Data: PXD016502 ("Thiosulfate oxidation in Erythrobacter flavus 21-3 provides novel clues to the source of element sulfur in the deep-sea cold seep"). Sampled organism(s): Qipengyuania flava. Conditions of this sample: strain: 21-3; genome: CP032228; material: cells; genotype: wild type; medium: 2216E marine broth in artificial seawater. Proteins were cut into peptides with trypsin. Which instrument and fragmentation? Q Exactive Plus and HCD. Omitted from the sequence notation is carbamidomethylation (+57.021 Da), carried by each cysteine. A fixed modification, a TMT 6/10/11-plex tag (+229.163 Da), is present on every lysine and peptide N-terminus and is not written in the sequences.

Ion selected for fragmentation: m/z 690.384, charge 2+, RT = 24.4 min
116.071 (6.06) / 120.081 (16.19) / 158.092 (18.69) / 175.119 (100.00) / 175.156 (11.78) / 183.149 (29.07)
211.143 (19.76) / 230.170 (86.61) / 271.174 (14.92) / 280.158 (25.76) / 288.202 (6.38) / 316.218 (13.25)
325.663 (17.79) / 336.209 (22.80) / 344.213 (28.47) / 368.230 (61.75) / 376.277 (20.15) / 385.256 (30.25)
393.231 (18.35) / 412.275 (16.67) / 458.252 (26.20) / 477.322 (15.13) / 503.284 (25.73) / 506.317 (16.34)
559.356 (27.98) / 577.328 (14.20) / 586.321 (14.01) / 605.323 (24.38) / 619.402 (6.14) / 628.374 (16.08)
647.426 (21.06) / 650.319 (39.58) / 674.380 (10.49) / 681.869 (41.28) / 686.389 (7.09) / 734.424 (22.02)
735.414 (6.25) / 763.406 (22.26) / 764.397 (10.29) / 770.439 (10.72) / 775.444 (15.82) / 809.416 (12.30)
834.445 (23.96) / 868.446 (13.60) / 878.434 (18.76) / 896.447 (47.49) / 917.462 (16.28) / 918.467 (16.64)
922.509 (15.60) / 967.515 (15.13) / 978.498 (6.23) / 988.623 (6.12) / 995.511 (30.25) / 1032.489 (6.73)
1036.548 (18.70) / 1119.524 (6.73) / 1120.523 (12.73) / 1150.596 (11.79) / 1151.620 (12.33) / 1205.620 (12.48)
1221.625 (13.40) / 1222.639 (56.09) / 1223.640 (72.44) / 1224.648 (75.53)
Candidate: NNFFGSVPLR
Estimated confidence: 99%
Alternatives: nothing close
Modifications: only the fixed ones
Chemical formula: C61[13C]4H99N16[15N]O16
Theoretical neutral mass: 1378.7560 Da
Intensity explained: 47%
Protein: TonB-dependent receptor (D0Y83_15580, A0A5P6NEP1)
Residues: 270-279
Taxon: Qipengyuania flava
Fragment assignments: 175.119 is y(1) +R, 288.202 is y(2) +L, 385.256 is y(3) +P, 628.374 is y(6) +GSV, 775.444 is y(7) +F, 922.509 is y(8) +F, 1036.548 is y(9) +N, 344.213 is b(1) +N, 458.252 is b(2) +N, 605.323 is b(3) +F, 809.416 is b(5) +FG, 896.447 is b(6) +S, 995.511 is b(7) +V, 158.092 is y(1)-NH3, 271.174 is y(2)-NH3, 368.230 is y(3)-NH3, 878.434 is b(6)-H2O, 978.498 is b(7)-NH3, 316.218 is a(1), 577.328 is a(3), 868.446 is a(6), 967.515 is a(7), 681.869 is p-NH3++, 120.081 is Imm-F, 230.170 is tag ion
Probably co-isolated: LCM[+15.9949]IALSDGGEDATVLR (3+, m/z 689.35): 503.284 is b(2), 559.356 is y(5), 650.319 is b(3), 674.380 is y(6), 763.406 is b(4), 834.445 is b(5), 917.462 is y(9), 1032.489 is y(10), 1119.524 is y(11)